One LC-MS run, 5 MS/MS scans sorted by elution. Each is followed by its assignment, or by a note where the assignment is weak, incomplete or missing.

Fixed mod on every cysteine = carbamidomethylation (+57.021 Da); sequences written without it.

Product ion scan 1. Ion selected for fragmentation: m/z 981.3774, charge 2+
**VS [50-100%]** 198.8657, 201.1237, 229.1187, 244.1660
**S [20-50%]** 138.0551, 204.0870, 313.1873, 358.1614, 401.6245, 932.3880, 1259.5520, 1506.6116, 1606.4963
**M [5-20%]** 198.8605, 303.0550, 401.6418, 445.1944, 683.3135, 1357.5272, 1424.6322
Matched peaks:
244.1660 → y(2)+ +PK
683.3135 → y(6)+
1357.5272 → y(12)+
229.1187 → b(2)+ +DL
358.1614 → b(3)+ +E
445.1944 → b(4)+ +S
313.1873 → y(3)-H3PO4+
1259.5520 → y(12)-H3PO4+
1506.6116 → y(14)-H3PO4+
201.1237 → a(2)+
932.3880 → p-H3PO4++
Proposed peptides:
#1 DLESCSDDDNQGSKS[+79.9663]PK (good)
Molecular formula: C72H117N22O38PS; Backbone bonds with an ion: 6 of 16; Source protein: G patch domain-containing protein 4 (GPATCH4, Q5T3I0); Neutral mass: 1960.740 Da

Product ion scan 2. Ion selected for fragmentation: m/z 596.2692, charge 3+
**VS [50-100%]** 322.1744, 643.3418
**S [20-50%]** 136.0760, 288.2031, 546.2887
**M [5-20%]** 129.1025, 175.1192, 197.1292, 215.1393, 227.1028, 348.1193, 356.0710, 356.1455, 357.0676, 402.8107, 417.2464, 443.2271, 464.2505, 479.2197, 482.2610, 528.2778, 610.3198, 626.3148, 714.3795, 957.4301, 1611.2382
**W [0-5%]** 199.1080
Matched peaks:
175.1192 → y(1)+ +R
288.2031 → y(2)+ +I
417.2464 → y(3)+ +E
546.2887 → y(4)+ +E
643.3418 → y(5)+ +P
322.1744 → y(5)++
714.3795 → y(6)+ +A
528.2778 → y(4)-H2O+
626.3148 → y(5)-NH3+
482.2610 → b(4)-H2O+
610.3198 → b(5)-H2O+
215.1393 → a(2)+
199.1080 → internal-PE-CO
227.1028 → internal-PE
356.1455 → internal-PEE
136.0760 → imm Y
Proposed peptides:
#1 ELKEQYS[+79.9663]DAPEEIR (fair)
#2 ELKEQY[+79.9663]SDAPEEIR (speculative)
Source protein: Neuroguidin (NGDN, Q8NEJ9); Neutral mass: 1785.786 Da

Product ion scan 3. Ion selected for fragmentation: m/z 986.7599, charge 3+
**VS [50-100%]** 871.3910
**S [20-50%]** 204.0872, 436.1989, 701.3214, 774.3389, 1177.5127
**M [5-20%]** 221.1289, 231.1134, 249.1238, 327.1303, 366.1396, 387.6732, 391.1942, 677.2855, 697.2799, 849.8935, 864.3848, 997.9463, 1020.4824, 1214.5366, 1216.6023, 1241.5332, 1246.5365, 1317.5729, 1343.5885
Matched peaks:
391.1942 → y(3)+ +TDR
677.2855 → y(7)+
774.3389 → y(8)+ +P
387.6732 → y(8)++
871.3910 → y(9)+ +P
436.1989 → y(9)++
1214.5366 → y(12)+ +SQQ
1343.5885 → y(13)+ +E
1241.5332 → y(24)++
249.1238 → b(2)+ +FT
231.1134 → b(2)-H2O+
221.1289 → a(2)+
Proposed peptides:
#1 FTIDSDAVSASS[+79.9663]PEKESQQPPGGGDTDR (tentative)
#2 FTIDSDAVSAS[+79.9663]SPEKESQQPPGGGDTDR (speculative)
#3 FTIDSDAVS[+79.9663]ASSPEKESQQPPGGGDTDR (speculative)
#4 FTIDS[+79.9663]DAVSASSPEKESQQPPGGGDTDR (speculative)
Source protein: Rho guanine nucleotide exchange factor TIAM1 (TIAM1, Q13009); Neutral mass: 2957.258 Da

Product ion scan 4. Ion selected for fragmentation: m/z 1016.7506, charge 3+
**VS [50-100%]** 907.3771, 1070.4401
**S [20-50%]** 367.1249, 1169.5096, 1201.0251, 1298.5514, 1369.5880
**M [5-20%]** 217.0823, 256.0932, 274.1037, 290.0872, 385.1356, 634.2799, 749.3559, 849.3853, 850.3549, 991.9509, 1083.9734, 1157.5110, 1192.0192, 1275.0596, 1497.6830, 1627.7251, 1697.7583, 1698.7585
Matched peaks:
634.2799 → y(5)+
850.3549 → y(7)+ +SE
907.3771 → y(8)+ +G
1070.4401 → y(9)+ +Y
1169.5096 → y(10)+ +V
1298.5514 → y(11)+ +E
1369.5880 → y(12)+ +A
1497.6830 → y(13)+ +K
1697.7583 → y(15)+ +AE
849.3853 → y(15)++
991.9509 → y(18)++ +GEV
274.1037 → b(3)+ +EGS
1083.9734 → y(20)-H3PO4++
1157.5110 → y(21)-H3PO4++
1201.0251 → y(22)-H3PO4++
256.0932 → b(3)-H2O+
385.1356 → b(4)-H2O+
217.0823 → internal-SE
1698.7585 → y(15)+ iso1
Proposed peptides:
#1 EGSEFSFS[+79.9663]DGEVAEKAEVYGSENESER (firm)
Molecular formula: C124H183N32O56P; Backbone bonds with an ion: 11 of 26; Source protein: Serine/threonine-protein kinase RIO2 (RIOK2, Q9BVS4); Neutral mass: 3047.230 Da

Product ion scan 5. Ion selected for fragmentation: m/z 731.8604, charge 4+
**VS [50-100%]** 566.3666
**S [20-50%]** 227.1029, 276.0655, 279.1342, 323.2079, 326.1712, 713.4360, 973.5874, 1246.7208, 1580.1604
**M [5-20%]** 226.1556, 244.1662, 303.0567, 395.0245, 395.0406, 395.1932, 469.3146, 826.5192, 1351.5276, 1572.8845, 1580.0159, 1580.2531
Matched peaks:
244.1662 → y(2)+ +PK
469.3146 → y(4)+ +PK
566.3666 → y(5)+ +P
713.4360 → y(6)+ +F
826.5192 → y(7)+ +L
973.5874 → y(8)+ +F
226.1556 → y(2)-H2O+
323.2079 → internal-PPK
395.1932 → internal-PAPE
Proposed peptides:
#1 T[+79.9663]HTCPPCPAPELLGGPSVFLFPPKPK (speculative)
#2 THT[+79.9663]CPPCPAPELLGGPSVFLFPPKPK (speculative)
#3 THTCPPCPAPELLGGPS[+79.9663]VFLFPPKPK (speculative)
Neutral mass: 2923.412 Da

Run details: Source species: Homo sapiens. Conditions of this sample: strain: U2OS; material: cells; genotype: stable HA-RelA expression; treatment: etoposide; dose: 50 µM; time: 30 min; medium: DMEM with 10% FBS; extract: anti-HA RelA immunoprecipitation, TiO2 phosphopeptide enrichment. Digestion: trypsin. The fragmentation method was HCD, and the measurements were made on Q Exactive HF.